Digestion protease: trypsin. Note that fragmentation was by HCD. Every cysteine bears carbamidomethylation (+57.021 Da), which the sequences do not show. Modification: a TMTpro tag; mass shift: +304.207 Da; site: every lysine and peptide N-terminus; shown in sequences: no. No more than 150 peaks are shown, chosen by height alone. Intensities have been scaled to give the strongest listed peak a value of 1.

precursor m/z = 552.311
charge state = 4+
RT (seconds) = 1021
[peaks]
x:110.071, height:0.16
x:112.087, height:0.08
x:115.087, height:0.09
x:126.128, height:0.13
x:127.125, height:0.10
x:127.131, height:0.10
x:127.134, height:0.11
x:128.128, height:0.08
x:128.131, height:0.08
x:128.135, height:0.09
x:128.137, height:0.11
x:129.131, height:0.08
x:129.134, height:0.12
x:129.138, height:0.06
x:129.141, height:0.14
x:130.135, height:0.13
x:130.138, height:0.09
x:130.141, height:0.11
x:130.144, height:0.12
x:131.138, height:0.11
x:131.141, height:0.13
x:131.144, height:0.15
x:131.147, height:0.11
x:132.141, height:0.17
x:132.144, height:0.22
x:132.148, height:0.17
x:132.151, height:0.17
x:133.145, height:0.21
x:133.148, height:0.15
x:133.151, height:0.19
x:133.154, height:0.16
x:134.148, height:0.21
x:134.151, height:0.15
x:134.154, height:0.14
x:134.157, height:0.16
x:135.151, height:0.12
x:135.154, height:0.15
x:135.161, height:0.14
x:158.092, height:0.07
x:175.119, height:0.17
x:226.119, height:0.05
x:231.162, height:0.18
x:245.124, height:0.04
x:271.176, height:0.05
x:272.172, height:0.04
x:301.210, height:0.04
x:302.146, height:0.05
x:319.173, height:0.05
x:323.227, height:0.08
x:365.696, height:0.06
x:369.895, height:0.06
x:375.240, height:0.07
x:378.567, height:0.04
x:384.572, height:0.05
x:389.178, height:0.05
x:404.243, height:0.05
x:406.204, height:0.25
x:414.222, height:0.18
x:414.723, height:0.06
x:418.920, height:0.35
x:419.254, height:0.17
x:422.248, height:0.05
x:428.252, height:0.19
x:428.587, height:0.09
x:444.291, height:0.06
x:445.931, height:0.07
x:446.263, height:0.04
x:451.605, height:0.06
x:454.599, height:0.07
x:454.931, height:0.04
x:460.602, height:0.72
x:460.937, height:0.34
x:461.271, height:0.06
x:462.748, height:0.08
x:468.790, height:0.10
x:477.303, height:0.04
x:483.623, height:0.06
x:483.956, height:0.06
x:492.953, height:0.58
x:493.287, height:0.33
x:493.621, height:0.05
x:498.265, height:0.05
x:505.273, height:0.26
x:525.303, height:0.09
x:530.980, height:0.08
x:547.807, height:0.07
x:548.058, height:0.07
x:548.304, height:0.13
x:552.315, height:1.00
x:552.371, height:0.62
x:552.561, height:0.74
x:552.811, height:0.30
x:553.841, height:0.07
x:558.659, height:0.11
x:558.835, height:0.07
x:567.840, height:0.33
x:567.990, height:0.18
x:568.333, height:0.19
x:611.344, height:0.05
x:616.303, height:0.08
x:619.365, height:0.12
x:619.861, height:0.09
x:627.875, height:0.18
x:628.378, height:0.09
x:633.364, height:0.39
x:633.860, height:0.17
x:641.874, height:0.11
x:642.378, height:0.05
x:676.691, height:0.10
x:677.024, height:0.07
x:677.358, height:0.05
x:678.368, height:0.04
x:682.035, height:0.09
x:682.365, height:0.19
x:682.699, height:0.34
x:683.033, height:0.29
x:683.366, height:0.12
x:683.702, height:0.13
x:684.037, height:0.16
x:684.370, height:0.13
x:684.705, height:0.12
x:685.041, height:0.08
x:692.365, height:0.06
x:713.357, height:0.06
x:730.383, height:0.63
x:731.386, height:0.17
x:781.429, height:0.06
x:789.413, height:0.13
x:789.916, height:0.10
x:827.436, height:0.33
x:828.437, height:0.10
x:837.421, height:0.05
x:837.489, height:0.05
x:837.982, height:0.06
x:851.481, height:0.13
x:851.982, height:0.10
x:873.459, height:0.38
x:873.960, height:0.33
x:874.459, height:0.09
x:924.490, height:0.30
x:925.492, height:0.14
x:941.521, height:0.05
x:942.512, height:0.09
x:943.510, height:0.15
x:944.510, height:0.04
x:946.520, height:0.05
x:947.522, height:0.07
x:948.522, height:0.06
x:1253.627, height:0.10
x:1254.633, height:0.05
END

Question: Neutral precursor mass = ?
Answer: First m/z − 1.00728, then × 4: 2205.215 Da.

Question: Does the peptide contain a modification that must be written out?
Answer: Nope.

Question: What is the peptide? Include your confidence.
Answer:
1. RPAPARPTMPPPQVSGSR (prob. 99%)

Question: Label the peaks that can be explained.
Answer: imm R-NH3 (112.087) | reporter ion (126.128) | reporter ion (127.125) | reporter ion (127.131) | reporter ion (127.134) | reporter ion (128.128) | reporter ion (128.131) | reporter ion (128.135) | reporter ion (128.137) | reporter ion (129.131) | reporter ion (129.134) | reporter ion (129.138) | reporter ion (129.141) | reporter ion (130.135) | reporter ion (130.138) | reporter ion (130.141) | reporter ion (130.144) | reporter ion (131.138) | reporter ion (131.141) | reporter ion (131.144) | reporter ion (131.147) | reporter ion (132.141) | reporter ion (132.144) | reporter ion (132.148) | reporter ion (132.151) | reporter ion (133.145) | reporter ion (133.148) | reporter ion (133.151) | reporter ion (133.154) | reporter ion (134.148) | reporter ion (134.151) | reporter ion (134.154) | reporter ion (134.157) | reporter ion (135.151) | reporter ion (135.154) | reporter ion (135.161) | y(1)-NH3 (158.092) | y(1) (175.119) | PQ internal (226.119) | b(1)(2+) (231.162) | y(2)-NH3 (245.124) | b(2)-NH3(2+) (271.176) | y(3)-NH3 (302.146) | y(3) (319.173) | y(7)(2+) (365.696) | b(8)(3+) (384.572) | y(4)-NH3 (389.178) | y(4) (406.204) | y(8)(2+) (414.222) | y(8)(2+) iso1 (414.723) | PARP internal (422.248) | b(9)(3+) (428.252) | b(9)(3+) iso1 (428.587) | b(10)(3+) (460.602) | b(10)(3+) iso1 (460.937) | b(10)(3+) iso2 (461.271) | y(9)(2+) (462.748) | b(6)-NH3(2+) (468.790) | b(6)(2+) (477.303) | b(11)(3+) (492.953) | PAPAR internal (493.287) | y(5) (505.273) | b(12)(3+) (525.303) | precursor-H2O(4+) (547.807) | precursor-NH3(4+) (548.058) | precursor-NH3(4+) iso1 (548.304) | b(8)-NH3(2+) (567.840) | b(13)(3+) (567.990) | y(6)-NH3 (616.303) | b(9)-NH3(2+) (633.364) | b(9)-NH3(2+) iso1 (633.860) | b(9)(2+) (641.874) | b(9)(2+) iso1 (642.378) | y(7)-NH3 (713.357) | y(7) (730.383) | y(7) iso1 (731.386) | y(15)(2+) (789.413) | y(15)(2+) iso1 (789.916) | y(8) (827.436) | y(8) iso1 (828.437) | b(13)(2+) (851.481) | b(13)(2+) iso1 (851.982) | y(17)(2+) (873.459) | y(17)(2+) iso1 (873.960) | y(17)(2+) iso2 (874.459) | y(9) (924.490) | y(9) iso1 (925.492) | y(12) (1253.627) | y(12) iso1 (1254.633)

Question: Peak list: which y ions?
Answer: y1, y3, y4, y5, y7, y8, y9, y12, y15 and y17.

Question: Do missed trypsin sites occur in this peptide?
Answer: None were missed.

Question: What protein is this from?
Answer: SH3 domain-binding protein 1 (SH3BP1, Q9Y3L3), residues 567 to 584.

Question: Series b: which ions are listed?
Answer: b1, b6, b8, b9, b10, b11, b12 and b13.